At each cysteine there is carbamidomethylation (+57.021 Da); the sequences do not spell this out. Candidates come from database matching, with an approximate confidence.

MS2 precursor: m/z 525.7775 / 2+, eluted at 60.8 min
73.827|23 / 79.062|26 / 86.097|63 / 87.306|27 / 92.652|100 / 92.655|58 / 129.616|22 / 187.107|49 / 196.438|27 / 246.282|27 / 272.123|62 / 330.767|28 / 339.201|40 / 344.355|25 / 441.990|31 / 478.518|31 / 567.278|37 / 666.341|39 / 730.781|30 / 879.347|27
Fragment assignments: y5+ 567.278 | y6+ +V 666.341 | b3+ +VDG 272.123 | a2+ 187.107 | imm(L/I) 86.097
Possible sequences:
1) VDGLVSGFEK	90%
Formula: C47H75N11O16
Precursor error: +1.1 ppm
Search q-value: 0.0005
Protein match: Envoplakin a (evpla, A0A671YGU6)
Protein positions: 620-629
Species: Sparus aurata
Measured neutral mass: 1049.540 Da
Order taken from the database: V1-G3, S6-K10

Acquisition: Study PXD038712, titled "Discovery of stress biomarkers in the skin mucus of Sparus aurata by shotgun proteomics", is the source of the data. The sample analysed here came from Sparus aurata. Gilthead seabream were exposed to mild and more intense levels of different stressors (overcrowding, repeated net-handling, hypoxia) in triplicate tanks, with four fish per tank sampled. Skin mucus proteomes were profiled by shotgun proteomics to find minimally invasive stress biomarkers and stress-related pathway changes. Skin mucus diluted, solubilised with DTT/EDTA buffer, cleaned up with a 2D clean-up kit, SP3 preparation, trypsin/LysC digestion; nanoLC C18 (50 cm) on Q Exactive, positive DDA top-10 HCD. Recorded for this sample: material: skin mucus; treatment: hypoxia. Enzymatic digestion was performed using trypsin. MS/MS acquired on Q Exactive.